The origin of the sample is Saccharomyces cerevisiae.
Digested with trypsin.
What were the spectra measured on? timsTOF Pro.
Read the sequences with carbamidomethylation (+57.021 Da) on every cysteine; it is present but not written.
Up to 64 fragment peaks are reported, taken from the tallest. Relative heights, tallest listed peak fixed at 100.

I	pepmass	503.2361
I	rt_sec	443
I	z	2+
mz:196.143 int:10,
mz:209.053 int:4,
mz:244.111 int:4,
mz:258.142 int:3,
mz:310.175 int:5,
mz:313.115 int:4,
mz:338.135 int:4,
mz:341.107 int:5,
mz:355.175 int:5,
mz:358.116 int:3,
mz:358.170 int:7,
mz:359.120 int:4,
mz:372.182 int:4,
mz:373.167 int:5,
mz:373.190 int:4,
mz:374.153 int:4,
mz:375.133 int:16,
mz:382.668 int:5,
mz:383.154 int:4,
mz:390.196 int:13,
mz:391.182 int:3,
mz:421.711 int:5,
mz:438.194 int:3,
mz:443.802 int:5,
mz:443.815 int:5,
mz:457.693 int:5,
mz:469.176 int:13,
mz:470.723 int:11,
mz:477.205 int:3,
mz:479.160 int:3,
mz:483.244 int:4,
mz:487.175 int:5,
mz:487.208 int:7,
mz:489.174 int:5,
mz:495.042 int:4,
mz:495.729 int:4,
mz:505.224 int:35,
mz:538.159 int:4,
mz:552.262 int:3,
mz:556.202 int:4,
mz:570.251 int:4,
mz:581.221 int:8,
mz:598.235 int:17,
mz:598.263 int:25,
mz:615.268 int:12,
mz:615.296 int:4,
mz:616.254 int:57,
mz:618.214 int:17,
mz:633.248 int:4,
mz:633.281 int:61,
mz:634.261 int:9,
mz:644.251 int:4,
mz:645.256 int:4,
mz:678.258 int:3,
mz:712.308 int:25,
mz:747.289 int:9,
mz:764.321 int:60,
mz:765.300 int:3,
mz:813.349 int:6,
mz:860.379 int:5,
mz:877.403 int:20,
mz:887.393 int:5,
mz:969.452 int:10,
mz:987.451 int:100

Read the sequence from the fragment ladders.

A precursor at m/z 503.2361 with charge 2+ means a neutral mass of 1004.458 Da.

y series | from C-terminus | start H2O + H+ (19.018):
y(n) 390.196: +371.178 = a stretch of undetermined residues
y(n) 505.224: +115.028 = D
y(n) 633.281: +128.057 = Q
y(n) 764.321: +131.040 = M
y(n) 877.403: +113.082 = L/I
Spacing between the final y ion and MH+: 128.06 = Q

From these steps alone: QLMQD(371.178 Da). Read L as L or I.

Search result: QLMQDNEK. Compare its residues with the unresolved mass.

371.178 Da is NEK, whose residues add up to 371.180.
Whole peptide: calculated 1004.460 Da, measured 1004.458.

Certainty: 99%
Matched peaks:
y3 390.196
y4 505.224
y5 633.281
y6 764.321
y6(2+) 382.668
y7 877.403
b3 373.190
y2-H2O 258.142
y3-H2O 372.182
y3-NH3 373.167
y4-H2O 487.208
y4-H2O(2+) 244.111
y5-H2O 615.268
y5-NH3 616.254
y6-NH3 747.289
y6-NH3(2+) 374.153
y7-NH3 860.379
b3-H2O 355.175
b5-H2O 598.263
b6-H2O 712.308
int. DNE-H2O 341.107
int. DNE 359.120
int. MQD 375.133
int. QDNE 487.175
int. MQDN 489.174